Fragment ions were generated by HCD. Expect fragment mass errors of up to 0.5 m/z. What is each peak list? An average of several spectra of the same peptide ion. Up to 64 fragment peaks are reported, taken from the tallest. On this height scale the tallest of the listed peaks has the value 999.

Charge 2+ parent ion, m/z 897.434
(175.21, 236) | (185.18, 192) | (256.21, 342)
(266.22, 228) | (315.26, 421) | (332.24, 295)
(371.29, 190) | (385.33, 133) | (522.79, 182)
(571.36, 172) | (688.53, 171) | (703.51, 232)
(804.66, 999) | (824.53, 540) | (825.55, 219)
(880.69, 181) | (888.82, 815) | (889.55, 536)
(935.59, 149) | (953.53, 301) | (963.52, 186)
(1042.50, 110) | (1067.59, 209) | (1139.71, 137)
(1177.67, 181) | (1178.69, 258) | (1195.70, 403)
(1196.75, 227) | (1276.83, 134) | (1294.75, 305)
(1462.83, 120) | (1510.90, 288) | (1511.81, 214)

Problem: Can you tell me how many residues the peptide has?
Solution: 15 residues in total.

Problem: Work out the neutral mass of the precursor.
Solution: 1792.853 Da = 2 × (m/z − 1.00728).

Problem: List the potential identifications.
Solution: WPSEVELEHAFHQGK, confident, 99%

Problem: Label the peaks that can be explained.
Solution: [(332.24, "y3"), (824.53, "y7"), (953.53, "y8"), (1195.70, "y10"), (1294.75, "y11"), (1510.90, "y13"), (804.66, "y14++"), (371.29, "b3"), (1178.69, "b10"), (1462.83, "b12"), (315.26, "y3-NH3"), (935.59, "y8-H2O"), (1177.67, "y10-H2O"), (1276.83, "y11-H2O"), (703.51, "y12-H2O++"), (266.22, "b2-H2O"), (256.21, "a2"), (571.36, "a5"), (888.82, "precursor-H2O++"), (825.55, "y7 iso1"), (1196.75, "y10 iso1"), (1511.81, "y13 iso1")]